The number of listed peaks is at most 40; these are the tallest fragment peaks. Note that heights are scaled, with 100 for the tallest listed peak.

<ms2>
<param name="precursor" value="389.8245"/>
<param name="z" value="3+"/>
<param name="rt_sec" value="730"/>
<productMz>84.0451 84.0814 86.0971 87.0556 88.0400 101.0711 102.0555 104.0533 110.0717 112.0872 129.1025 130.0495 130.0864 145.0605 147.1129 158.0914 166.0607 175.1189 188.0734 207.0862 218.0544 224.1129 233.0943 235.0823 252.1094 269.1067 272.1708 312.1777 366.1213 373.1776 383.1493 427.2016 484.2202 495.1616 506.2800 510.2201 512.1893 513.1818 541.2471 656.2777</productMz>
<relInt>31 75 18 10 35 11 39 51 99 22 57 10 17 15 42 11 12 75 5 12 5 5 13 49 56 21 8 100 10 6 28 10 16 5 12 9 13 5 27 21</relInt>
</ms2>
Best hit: NHMEN(deam)GGDHR
Assignment confidence: 99%
Formula: C44H66N18O18S
Monoisotopic mass: 1166.4523 Da
Mass error: -0.6 ppm
Intensity explained: 69%
Taxon: Homo sapiens
Assigned peaks:
- y1, 175.1189
- y2, 312.1777
- y3, 427.2016
- y4, 484.2202
- y5, 541.2471
- y6, 656.2777
- b2, 252.1094
- b3, 383.1493
- b4, 512.1893
- y1-NH3, 158.0914
- b2-NH3, 235.0823
- b3-NH3, 366.1213
- b4-NH3, 495.1616
- a1, 87.0556
- a2, 224.1129
- internal HM, 269.1067
- imm E-H2O, 84.0451
- imm D, 88.0400
- imm E, 102.0555
- imm M, 104.0533
- imm H, 110.0717
- imm R-NH3, 112.0872

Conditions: Derived from Homo sapiens. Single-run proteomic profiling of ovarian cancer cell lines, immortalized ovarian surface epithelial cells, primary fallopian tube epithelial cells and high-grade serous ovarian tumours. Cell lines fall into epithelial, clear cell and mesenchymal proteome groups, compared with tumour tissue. Sample conditions: material: cell line; strain: OVCAR3. Protease for the digest: trypsin. Spectra were acquired by HCD fragmentation.